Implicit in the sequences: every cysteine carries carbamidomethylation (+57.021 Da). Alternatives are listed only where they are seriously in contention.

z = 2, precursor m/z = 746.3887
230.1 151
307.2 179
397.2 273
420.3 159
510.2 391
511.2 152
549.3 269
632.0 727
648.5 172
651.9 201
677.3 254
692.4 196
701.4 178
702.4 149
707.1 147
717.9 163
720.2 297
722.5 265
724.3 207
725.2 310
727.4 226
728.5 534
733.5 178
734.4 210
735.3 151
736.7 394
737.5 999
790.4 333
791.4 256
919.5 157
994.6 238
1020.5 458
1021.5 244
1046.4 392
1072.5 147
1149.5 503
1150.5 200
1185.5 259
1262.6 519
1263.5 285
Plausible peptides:
1) TQIETELKEICK (0.99)
Mods: only the fixed ones | Theoretical neutral mass: 1490.7650 Da | Backbone bonds with an ion: 9 of 11 | Neutral mass: 1490.763 Da
Assigned peaks: 230.1 = b2; 307.2 = y2; 420.3 = y3; 549.3 = y4; 632.0 = y10^2; 677.3 = y5; 737.5 = p-18^2; 790.4 = y6; 919.5 = y7; 1020.5 = y8; 1021.5 = y8+i; 1072.5 = b9; 1149.5 = y9; 1150.5 = y9+i; 1185.5 = b10; 1262.6 = y10; 1263.5 = y10+i

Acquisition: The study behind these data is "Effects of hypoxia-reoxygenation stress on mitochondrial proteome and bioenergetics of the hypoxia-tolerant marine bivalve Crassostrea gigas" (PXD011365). The sample is from Magallana gigas. Sample conditions: material: gill mitochondria; extract: phosphoprotein-enriched mitochondrial proteins. Proteins were cut into peptides with trypsin. Expect fragment mass errors of up to 0.5 m/z.